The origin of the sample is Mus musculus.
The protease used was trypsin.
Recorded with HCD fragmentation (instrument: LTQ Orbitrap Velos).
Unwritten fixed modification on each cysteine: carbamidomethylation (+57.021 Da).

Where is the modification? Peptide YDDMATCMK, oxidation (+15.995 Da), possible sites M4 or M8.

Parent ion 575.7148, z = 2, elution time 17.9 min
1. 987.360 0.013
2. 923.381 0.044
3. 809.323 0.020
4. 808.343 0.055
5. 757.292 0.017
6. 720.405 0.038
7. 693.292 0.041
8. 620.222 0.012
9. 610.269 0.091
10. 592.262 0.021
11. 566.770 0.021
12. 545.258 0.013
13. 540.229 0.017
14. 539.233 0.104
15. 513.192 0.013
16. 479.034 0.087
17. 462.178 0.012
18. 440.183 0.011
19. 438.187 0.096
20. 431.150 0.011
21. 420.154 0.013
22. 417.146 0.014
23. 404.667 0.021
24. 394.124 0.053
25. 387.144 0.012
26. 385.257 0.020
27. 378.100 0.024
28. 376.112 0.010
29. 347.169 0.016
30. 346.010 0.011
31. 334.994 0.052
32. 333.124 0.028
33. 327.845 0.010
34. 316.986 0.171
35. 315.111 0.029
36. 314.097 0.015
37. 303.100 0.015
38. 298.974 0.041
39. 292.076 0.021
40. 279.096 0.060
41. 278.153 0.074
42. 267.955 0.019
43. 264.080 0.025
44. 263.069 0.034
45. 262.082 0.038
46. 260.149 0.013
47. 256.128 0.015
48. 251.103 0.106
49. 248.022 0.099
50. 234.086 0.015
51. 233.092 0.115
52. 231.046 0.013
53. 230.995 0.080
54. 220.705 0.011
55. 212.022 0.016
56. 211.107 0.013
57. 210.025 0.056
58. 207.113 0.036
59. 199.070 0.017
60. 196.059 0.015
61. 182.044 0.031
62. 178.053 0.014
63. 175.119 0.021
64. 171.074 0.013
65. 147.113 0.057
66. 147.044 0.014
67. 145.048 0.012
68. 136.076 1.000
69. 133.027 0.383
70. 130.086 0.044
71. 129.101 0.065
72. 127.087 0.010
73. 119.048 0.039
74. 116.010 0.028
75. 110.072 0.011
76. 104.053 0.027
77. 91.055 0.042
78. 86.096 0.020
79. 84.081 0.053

Compatible with y3 at 438.187, y4 at 539.233 and y5 at 610.269: M4. Not compatible: M8. The peptide is YDDM[Oxidation]ATCMK; the site is M4.

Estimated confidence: 0.99
Fragment assignments: 147.113 is y1, 278.153 is y2, 438.187 is y3, 539.233 is y4, 610.269 is y5, 757.292 is y6, 987.360 is y8, 279.096 is b2, 394.124 is b3, 129.101 is y1-18, 130.086 is y1-17, 592.262 is y5-18, 376.112 is b3-18, 251.103 is a2, 263.069 is int(DM[Oxidation]), 292.076 is int(CM), 315.111 is int(ATC-18), 333.124 is int(ATC), 378.100 is int(DDM[Oxidation]), 84.081 is immonium K-17, 104.053 is immonium M, 136.076 is immonium Y